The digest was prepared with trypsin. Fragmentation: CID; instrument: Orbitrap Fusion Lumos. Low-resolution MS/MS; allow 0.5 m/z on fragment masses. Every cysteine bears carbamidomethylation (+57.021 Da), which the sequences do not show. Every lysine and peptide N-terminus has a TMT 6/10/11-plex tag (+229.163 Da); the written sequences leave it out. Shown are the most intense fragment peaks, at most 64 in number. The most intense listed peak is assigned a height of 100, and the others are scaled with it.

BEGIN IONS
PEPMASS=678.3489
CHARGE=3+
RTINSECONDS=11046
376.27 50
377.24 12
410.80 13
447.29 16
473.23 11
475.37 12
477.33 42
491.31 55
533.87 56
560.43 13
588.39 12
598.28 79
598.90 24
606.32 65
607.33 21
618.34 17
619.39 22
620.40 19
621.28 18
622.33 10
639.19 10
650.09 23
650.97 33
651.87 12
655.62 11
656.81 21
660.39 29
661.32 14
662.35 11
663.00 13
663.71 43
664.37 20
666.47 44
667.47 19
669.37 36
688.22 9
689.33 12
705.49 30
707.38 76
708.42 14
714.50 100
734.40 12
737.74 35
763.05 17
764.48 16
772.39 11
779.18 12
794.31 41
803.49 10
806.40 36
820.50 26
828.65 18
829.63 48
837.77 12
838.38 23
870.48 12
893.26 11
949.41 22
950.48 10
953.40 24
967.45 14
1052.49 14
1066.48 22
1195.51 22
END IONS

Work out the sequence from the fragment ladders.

Converting the precursor at m/z 678.3489 (3+) to neutral mass gives 2032.025 Da.

We read the y series from the C-terminus, starting from water plus a proton (19.018):
y1 376.27: +357.25 = K(+229.16)
y2 491.31: +115.04 = D
y3 606.32: +115.01 = D
y4 707.38: +101.06 = T
y5 838.38: +131.00 = M
y6 967.45: +129.07 = E
Final y -> MH+: 1065.58 = an unread stretch

b ions read from the N-terminal end; the starting point is a proton (1.007):
b? 806.40: +805.39 = an unread stretch
b? 953.40: +147.00 = F
b? 1066.48: +113.08 = L/I
b? 1195.51: +129.03 = E

These singly charged ions give only part of the sequence: {805.39}FLEMTDDK. I and L are not distinguished.

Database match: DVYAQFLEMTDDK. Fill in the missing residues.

805.39 = [TMT6plex]-DVYAQ (calculated 805.417)
Whole peptide: calculated 2032.023 Da, measured 2032.025.

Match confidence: confident, 99%
Assignments: y1 376.27 | y1 13C 377.24 | y2-H2O 473.23 | b6 2+ 477.33 | y2 491.31 | b7 2+ 533.87 | b8 2+ 598.28 | y3 606.32 | b9 2+ 663.71 | y4-H2O 689.33 | y4 707.38 | y4 13C 708.42 | b10 2+ 714.50 | b5 806.40 | b12 2+ 829.63 | y5 838.38 | b6 953.40 | y6 967.45 | b7 1066.48 | b8 1195.51